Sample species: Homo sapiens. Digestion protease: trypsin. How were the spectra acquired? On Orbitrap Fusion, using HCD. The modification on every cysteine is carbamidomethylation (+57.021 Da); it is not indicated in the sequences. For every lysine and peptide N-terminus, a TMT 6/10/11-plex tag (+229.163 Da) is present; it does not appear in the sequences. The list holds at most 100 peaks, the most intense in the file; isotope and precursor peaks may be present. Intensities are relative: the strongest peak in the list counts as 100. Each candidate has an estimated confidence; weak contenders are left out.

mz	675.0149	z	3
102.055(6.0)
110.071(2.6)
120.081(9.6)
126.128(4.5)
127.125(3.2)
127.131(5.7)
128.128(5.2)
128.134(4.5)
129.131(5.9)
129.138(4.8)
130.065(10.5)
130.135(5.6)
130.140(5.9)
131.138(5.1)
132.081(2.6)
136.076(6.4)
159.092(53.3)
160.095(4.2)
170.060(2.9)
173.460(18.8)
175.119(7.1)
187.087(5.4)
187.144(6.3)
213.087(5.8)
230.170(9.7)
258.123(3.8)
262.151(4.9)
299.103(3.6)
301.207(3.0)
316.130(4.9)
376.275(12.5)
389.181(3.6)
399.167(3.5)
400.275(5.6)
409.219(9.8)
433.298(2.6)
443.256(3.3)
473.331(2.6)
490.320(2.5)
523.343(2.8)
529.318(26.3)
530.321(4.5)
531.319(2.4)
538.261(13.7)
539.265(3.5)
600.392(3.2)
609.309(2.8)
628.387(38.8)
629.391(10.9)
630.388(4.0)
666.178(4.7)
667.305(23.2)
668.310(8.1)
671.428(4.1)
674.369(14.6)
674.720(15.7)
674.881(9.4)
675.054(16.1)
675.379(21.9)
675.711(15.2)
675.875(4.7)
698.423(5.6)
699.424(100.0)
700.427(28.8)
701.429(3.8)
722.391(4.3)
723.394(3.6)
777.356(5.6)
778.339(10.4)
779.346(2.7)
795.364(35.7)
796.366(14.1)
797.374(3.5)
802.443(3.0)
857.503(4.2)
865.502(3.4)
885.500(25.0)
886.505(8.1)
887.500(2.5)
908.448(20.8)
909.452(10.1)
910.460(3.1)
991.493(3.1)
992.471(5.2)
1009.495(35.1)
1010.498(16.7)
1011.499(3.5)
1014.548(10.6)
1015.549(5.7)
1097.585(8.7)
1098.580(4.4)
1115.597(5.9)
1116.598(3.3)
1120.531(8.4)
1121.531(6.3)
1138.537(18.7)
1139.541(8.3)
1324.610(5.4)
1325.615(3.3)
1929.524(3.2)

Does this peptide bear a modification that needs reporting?
None to report.

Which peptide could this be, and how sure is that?
AVEVAWETLQEEFSR
Est. probability: 0.99

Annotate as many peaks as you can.
E immonium 102.055
F immonium 120.081
tag reporter 126.128
tag reporter 127.125
tag reporter 127.131
tag reporter 128.128
tag reporter 128.134
tag reporter 129.131
tag reporter 129.138
tag reporter 130.135
tag reporter 130.140
tag reporter 131.138
W immonium 159.092
W immonium M+1 160.095
y1 175.119
intact tag 230.170
internal AW 258.123
y2 262.151
b1 301.207
internal WE 316.130
y6-H2O 2+ 389.181
b2 400.275
y3 409.219
b3 529.318
b3 M+1 530.321
b3 M+2 531.319
y4 538.261
y4 M+1 539.265
a4 600.392
b4 628.387
b4 M+1 629.391
y5 667.305
y5 M+1 668.310
a5 671.428
b5 699.424
b5 M+1 700.427
b5 M+2 701.429
y6-H2O 777.356
y6-NH3 778.339
y6-NH3 M+1 779.346
y6 795.364
y6 M+1 796.366
y6 M+2 797.374
a6 857.503
b6 885.500
b6 M+1 886.505
y7 908.448
y7 M+1 909.452
y7 M+2 910.460
y8-H2O 991.493
y8-NH3 992.471
y8 1009.495
y8 M+1 1010.498
y8 M+2 1011.499
b7 1014.548
b7 M+1 1015.549
b8-H2O 1097.585
b8-H2O M+1 1098.580
b8 1115.597
b8 M+1 1116.598
y9-H2O 1120.531
y9-H2O M+1 1121.531
y9 1138.537
y9 M+1 1139.541
y10 1324.610
y10 M+1 1325.615

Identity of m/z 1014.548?
Peak at m/z 1014.548, assigned b7: the first 7 residues (AVEVAWE), charge 1+.